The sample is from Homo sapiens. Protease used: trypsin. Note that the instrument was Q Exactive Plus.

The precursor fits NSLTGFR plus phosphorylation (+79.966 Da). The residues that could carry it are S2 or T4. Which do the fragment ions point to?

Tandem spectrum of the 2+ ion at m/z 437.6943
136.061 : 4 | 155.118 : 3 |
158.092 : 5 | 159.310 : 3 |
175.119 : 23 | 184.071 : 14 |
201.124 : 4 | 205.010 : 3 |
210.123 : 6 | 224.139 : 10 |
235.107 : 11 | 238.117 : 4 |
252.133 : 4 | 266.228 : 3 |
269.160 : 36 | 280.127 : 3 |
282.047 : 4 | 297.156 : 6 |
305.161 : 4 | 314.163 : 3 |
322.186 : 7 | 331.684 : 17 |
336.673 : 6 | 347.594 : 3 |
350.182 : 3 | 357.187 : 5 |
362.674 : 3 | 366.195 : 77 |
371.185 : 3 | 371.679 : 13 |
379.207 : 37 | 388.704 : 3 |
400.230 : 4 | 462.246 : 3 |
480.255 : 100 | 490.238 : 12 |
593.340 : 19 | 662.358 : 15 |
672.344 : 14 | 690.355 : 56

ion(s): b(2) at 282.047, y(4) at 480.255 and y(5) at 593.340 | fits: S2 | does not fit: T4. The modification is placed on S2, which gives NS[+79.9663]LTGFR.

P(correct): 99%
Fragment ions: 175.12 is y(1); 322.19 is y(2); 379.21 is y(3); 480.26 is y(4); 593.34 is y(5); 282.05 is b(2); 158.09 is y(1)-NH3; 305.16 is y(2)-NH3; 462.25 is y(4)-H2O; 662.36 is y(6)-H3PO4; 331.68 is y(6)-H3PO4(2+); 184.07 is b(2)-H3PO4; 297.16 is b(3)-H3PO4; 388.70 is p-H3PO4(2+)